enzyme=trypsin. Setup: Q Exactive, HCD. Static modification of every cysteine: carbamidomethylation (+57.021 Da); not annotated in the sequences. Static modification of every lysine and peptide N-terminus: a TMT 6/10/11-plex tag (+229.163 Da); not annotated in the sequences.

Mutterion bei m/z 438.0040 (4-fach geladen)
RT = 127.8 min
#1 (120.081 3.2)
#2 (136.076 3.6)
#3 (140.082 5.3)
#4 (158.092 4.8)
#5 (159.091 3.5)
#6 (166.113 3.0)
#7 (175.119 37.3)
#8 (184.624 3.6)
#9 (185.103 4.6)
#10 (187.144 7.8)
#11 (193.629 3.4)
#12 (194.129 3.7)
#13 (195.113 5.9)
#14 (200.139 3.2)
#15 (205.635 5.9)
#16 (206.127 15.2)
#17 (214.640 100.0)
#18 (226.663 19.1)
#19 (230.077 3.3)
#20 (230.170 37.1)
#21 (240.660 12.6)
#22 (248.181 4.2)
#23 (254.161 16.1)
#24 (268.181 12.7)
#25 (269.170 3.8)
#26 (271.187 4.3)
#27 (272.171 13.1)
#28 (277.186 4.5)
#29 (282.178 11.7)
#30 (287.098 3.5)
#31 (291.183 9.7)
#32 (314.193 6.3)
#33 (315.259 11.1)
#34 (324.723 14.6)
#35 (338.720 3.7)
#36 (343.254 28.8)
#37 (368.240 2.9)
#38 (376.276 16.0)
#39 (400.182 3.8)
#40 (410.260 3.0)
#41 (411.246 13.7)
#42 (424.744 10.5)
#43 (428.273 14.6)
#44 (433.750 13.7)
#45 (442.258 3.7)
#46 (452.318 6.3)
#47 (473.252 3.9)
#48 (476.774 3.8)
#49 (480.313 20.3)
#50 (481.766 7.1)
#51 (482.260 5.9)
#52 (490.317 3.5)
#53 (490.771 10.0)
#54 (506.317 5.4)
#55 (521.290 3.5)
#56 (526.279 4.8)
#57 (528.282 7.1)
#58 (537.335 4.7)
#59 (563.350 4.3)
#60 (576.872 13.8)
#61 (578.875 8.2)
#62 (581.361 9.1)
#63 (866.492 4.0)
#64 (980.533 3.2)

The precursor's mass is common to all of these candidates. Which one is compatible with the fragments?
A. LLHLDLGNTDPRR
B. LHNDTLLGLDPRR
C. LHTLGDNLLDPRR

It's C: LHTLGDNLLDPRR.

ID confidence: confident
Peak labels: 158.092 [y1-17] | 166.113 [y2(2+)] | 175.119 [y1] | 206.127 [y3-17(2+)] | 214.640 [y3(2+)] | 230.077 [internal DN] | 230.170 [cleaved tag] | 240.660 [b2(2+)] | 254.161 [internal PR] | 282.178 [b3-18(2+)] | 287.098 [internal GDN] | 291.183 [b3(2+)] | 314.193 [y2-17] | 315.259 [a1] | 338.720 [b4-18(2+)] | 343.254 [b1] | 400.182 [internal LGDN] | 410.260 [y3-18] | 411.246 [y3-17] | 424.744 [b6-18(2+)] | 428.273 [y3] | 433.750 [b6(2+)] | 442.258 [y7(2+)] | 452.318 [a2] | 480.313 [b2] | 481.766 [b7-18(2+)] | 482.260 [b7-17(2+)] | 490.771 [b7(2+)] | 528.282 [y9(2+)] | 563.350 [b3-18] | 581.361 [b3] | 866.492 [b6] | 980.533 [b7]